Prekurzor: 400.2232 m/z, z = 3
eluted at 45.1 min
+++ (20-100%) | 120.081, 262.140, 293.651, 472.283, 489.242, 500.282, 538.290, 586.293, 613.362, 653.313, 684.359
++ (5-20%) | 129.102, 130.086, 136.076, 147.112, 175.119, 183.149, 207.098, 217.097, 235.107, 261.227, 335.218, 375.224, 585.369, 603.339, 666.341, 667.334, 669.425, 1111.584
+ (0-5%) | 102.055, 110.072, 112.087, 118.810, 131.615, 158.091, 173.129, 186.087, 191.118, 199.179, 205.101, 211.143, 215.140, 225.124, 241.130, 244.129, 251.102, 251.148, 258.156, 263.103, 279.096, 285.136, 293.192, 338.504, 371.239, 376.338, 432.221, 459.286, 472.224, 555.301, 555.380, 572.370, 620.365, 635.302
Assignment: TRLELPGQER (confidence 99%)
Molecular formula: C50H87N17O17 | Share of listed intensity explained: 41% | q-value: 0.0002 | Neutral mass: 1197.648 Da
Explained peaks: {"y1": 175.119, "y3": 432.221, "y4": 489.242, "y5": 586.293, "y5^2": 293.651, "b2": 258.156, "b3": 371.239, "b4": 500.282, "b5": 613.362, "y1-NH3": 158.091, "y5-NH3^2": 285.136, "b2-NH3": 241.130, "a4": 472.283, "a5": 585.369, "imm(E)": 102.055, "imm(R-NH3)": 112.087}

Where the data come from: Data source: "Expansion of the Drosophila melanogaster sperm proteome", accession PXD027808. Taxonomy: Drosophila melanogaster. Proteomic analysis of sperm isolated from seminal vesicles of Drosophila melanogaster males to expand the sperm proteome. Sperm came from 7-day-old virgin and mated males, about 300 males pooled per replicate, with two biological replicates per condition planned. Recorded for this sample: strain: w1118; material: sperm from seminal vesicles; time: 7 days old; medium: cornmeal medium. The proteins underwent trypsin digestion. The experiment used Q Exactive as its mass spectrometer.